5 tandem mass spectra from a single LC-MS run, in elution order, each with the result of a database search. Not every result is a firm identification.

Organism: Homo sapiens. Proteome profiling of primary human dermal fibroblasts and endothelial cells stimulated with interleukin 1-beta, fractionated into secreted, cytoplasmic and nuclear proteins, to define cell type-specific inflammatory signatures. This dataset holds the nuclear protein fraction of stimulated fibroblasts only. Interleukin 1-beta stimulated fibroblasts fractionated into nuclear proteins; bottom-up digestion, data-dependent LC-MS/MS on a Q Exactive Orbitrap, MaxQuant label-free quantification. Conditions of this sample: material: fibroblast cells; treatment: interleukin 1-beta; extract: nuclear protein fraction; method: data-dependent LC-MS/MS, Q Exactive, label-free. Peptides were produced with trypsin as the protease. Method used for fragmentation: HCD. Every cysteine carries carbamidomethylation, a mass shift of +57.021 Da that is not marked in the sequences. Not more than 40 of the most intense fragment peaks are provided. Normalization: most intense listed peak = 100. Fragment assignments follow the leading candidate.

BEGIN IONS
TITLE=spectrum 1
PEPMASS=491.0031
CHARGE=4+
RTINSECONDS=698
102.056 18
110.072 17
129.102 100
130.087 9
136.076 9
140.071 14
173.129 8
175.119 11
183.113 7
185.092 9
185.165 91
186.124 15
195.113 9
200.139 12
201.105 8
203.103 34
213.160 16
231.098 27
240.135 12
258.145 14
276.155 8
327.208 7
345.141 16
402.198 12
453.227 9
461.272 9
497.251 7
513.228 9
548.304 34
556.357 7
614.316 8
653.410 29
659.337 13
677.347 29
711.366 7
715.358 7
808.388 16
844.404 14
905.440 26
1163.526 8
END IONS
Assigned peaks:
* 276.155 = y2 +EK
* 461.272 = y4 +GK
* 548.304 = y5 +S
* 677.347 = y6 +E
* 808.388 = y7 +M
* 905.440 = y8 +P
* 453.227 = y8(2+)
* 1163.526 = y10 +EE
* 213.160 = b2 +LV
* 129.102 = y1-H2O
* 130.087 = y1-NH3
* 258.145 = y2-H2O
* 659.337 = y6-H2O
* 185.165 = a2
* 345.141 = int. TEN
* 402.198 = int. ESGK
* 102.056 = imm E
Proposed sequence: LVTENLKEEPMESGKEK, probability 99%
Modified residues: none
Matched intensity: 60%
Order taken from the database: L1-V2, T3-K7, G14-K15, E16-K17

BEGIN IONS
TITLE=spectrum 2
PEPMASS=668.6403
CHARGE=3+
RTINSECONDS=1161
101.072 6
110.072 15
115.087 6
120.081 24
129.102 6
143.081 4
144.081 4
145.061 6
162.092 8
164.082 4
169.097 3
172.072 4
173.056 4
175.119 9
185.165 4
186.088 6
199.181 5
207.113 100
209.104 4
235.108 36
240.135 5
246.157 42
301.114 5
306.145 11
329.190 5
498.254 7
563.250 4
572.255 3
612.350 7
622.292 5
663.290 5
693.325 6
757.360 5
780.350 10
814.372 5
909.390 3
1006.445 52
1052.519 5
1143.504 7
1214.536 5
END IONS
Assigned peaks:
* 175.119 = y1 +R
* 246.157 = y2 +A
* 780.350 = y8
* 909.390 = y9 +E
* 1006.445 = y10 +P
* 1143.504 = y11 +H
* 572.255 = y11(2+)
* 1214.536 = y12 +A
* 814.372 = y16(2+)
* 235.108 = b2 +SF
* 306.145 = b3 +A
* 563.250 = y11-H2O(2+)
* 663.290 = y13-NH3(2+)
* 207.113 = a2
* 115.087 = int. AA-CO
* 143.081 = int. AA
* 145.061 = int. GS
* 173.056 = int. N(deam)G
* 209.104 = int. AH
* 101.072 = imm Q
* 110.072 = imm H
* 120.081 = imm F
Proposed sequence: SFAAN(deam)GIQAHPESSTGSDAR, probability 75% or SFAANGIQ(deam)AHPESSTGSDAR, probability 25%
Positional isomers that this scan does not fully resolve.

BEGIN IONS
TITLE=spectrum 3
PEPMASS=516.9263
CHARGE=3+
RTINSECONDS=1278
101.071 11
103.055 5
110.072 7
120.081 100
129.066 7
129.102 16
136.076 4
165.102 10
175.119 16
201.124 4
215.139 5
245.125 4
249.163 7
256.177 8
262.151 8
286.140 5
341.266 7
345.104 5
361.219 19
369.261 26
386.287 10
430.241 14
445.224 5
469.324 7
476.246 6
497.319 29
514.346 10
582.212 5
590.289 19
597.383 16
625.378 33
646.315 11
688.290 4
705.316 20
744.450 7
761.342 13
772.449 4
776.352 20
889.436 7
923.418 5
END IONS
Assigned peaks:
* 175.119 = y1 +R
* 262.151 = y2 +S
* 361.219 = y3 +V
* 476.246 = y4 +D
* 590.289 = y5 +N
* 705.316 = y6 +D
* 776.352 = y7 +A
* 923.418 = y8 +F
* 256.177 = b2 +RV
* 369.261 = b3 +L
* 497.319 = b4 +Q
* 249.163 = b4(2+)
* 625.378 = b5 +Q
* 772.449 = b6 +F
* 245.125 = y2-NH3
* 688.290 = y6-NH3
* 120.081 = b2-NH3(2+)
* 341.266 = a3
* 469.324 = a4
* 597.383 = a5
* 744.450 = a6
* 345.104 = int. DND
* 101.071 = imm Q
Proposed sequence: RVLQQFADNDVSR selected as M+1, probability 90%
Modified residues: none
Matched intensity: 73%
Order taken from the database: R1-V2

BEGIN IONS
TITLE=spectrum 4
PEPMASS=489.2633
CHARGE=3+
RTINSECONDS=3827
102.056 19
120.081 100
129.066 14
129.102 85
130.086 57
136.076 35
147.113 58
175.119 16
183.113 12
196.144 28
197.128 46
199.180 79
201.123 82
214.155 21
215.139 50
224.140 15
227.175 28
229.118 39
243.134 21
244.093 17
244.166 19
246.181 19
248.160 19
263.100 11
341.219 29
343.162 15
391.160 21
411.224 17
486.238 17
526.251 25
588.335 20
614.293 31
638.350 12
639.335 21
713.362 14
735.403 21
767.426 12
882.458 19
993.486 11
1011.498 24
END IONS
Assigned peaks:
* 147.113 = y1 +K
* 248.160 = y2 +T
* 411.224 = y3 +Y
* 526.251 = y4 +D
* 639.335 = y5 +I
* 767.426 = y6 +K
* 882.458 = y7 +D
* 1011.498 = y8 +E
* 229.118 = b2 +VE
* 129.102 = y1-H2O
* 130.086 = y1-NH3
* 993.486 = y8-H2O
* 201.123 = a2
* 102.056 = imm E
* 136.076 = imm Y
Proposed sequence: VELIEDKIDYTK, probability 99%
Modified residues: none
Matched intensity: 44%
Order taken from the database: V1-E2

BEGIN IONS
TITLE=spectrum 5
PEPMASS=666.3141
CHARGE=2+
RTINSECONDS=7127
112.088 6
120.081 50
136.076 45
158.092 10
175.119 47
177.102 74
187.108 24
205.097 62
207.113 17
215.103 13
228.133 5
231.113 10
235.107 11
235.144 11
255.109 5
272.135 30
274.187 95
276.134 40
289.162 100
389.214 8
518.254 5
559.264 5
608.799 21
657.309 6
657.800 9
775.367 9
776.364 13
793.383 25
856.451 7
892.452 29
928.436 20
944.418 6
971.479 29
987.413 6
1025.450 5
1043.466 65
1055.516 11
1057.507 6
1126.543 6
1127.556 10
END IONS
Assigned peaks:
* 175.119 = y1 +R
* 274.187 = y2 +V
* 389.214 = y3 +D
* 518.254 = y4 +E
* 793.383 = y6 +QF
* 892.452 = y7 +V
* 1055.516 = y8 +Y
* 1126.543 = y9 +A
* 205.097 = b2 +GF
* 276.134 = b3 +A
* 158.092 = y1-NH3
* 775.367 = y6-H2O
* 776.364 = y6-NH3
* 177.102 = a2
* 657.309 = prec-NH3(2+)
* 187.108 = int. DV-CO
* 207.113 = int. AY-CO
* 215.103 = int. DV
* 228.133 = int. VQ
* 235.107 = int. AY
* 112.088 = imm R-NH3
* 120.081 = imm F
* 136.076 = imm Y
* 1127.556 = y9 M+1
Proposed sequence: GFAYVQFEDVR selected as M+1, probability 90%
Modified residues: none
Matched intensity: 65%
Order taken from the database: G1-F2, Q6-F7